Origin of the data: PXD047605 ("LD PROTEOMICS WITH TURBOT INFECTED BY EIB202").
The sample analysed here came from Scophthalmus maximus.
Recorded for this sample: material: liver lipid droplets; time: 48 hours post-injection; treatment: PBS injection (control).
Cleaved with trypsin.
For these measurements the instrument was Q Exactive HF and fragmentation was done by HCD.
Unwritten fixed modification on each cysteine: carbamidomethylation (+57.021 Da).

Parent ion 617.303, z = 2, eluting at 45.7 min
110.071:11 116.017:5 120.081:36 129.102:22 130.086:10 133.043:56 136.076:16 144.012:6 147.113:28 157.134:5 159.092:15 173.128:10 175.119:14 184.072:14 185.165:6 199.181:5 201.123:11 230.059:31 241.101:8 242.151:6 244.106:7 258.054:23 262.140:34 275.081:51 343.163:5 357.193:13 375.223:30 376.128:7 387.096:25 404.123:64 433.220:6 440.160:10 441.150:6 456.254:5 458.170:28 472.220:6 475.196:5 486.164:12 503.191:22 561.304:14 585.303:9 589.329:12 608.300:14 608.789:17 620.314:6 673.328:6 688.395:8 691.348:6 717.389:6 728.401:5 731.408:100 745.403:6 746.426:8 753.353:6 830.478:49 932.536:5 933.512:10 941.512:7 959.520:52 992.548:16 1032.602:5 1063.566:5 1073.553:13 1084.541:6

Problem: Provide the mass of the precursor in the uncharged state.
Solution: The calculation (m/z − 1.00728) × 2 returns 1232.591 Da.

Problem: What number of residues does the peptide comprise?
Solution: 10 residues in total.

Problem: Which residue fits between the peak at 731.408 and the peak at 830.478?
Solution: The gap equals 99.070 and corresponds to valine (V), which has a residue mass of 99.068.

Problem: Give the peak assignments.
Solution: 147.113 y1 +K | 262.140 y2 +D | 375.223 y3 +L | 561.304 y4 +W | 731.408 y6 +IG | 830.478 y7 +V | 959.520 y8 +E | 1073.553 y9 +N | 275.081 b2 +CN | 404.123 b3 +E | 503.191 b4 +V | 129.102 y1-H2O | 130.086 y1-NH3 | 941.512 y8-H2O | 258.054 b2-NH3 | 387.096 b3-NH3 | 486.164 b4-NH3 | 133.043 a1 | 376.128 a3 | 475.196 a4 | 608.300 parent-H2O++ | 608.789 parent-NH3++ | 244.106 internal GW | 343.163 internal NEV | 357.193 internal IGW | 472.220 internal GWLD | 159.092 immonium W

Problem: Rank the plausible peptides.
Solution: CNEVIGWLDK, probability 99%